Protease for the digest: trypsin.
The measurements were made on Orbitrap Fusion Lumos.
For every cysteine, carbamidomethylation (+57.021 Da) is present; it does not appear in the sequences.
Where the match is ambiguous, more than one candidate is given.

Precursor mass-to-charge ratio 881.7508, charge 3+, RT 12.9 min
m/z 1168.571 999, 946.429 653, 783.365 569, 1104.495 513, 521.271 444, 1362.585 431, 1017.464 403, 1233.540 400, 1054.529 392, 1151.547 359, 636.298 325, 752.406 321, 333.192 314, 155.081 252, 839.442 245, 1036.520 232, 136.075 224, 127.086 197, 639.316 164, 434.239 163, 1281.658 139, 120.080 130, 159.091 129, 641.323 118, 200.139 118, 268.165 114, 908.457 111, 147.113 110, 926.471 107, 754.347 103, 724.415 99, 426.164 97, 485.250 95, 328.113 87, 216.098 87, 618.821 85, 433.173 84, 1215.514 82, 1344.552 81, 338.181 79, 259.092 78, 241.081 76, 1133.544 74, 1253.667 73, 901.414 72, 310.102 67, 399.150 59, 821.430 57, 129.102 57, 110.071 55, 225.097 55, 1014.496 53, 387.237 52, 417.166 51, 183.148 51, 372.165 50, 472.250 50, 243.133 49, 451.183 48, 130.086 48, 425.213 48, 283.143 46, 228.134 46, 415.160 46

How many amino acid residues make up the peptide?
Residues: 23.

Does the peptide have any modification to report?
No reportable modification.

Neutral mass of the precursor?
Computed: 2642.231 Da. Method: (m/z − 1.00728) × 3.

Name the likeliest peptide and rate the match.
GPLFSHLSSQNIEESAYFDSTWK
Probability: 99%

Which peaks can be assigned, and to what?
110.071 H immonium, 120.080 F immonium, 127.086 a2, 129.102 y1-H2O, 130.086 y1-NH3, 136.075 Y immonium, 147.113 y1, 155.081 b2, 159.091 W immonium, 200.139 NI-CO internal, 216.098 SQ internal, 225.097 SH internal, 228.134 NI internal, 241.081 EE-H2O internal, 243.133 IE internal, 259.092 EE internal, 268.165 b3, 333.192 y2, 338.181 SHL internal, 372.165 FSH internal, 425.213 SHLS internal, 426.164 YFD internal, 434.239 y3, 451.183 ESAY internal, 485.250 LFSH internal, 521.271 y4, 636.298 y5, 724.415 a7, 752.406 b7, 783.365 y6, 821.430 b8-H2O, 839.442 b8, 908.457 b9-H2O, 926.471 b9, 946.429 y7, 1017.464 y8, 1036.520 b10-H2O, 1054.529 b10, 1104.495 y9, 1151.547 b11-NH3, 1168.571 b11, 1233.540 y10, 1253.667 a12, 1281.658 b12, 1362.585 y11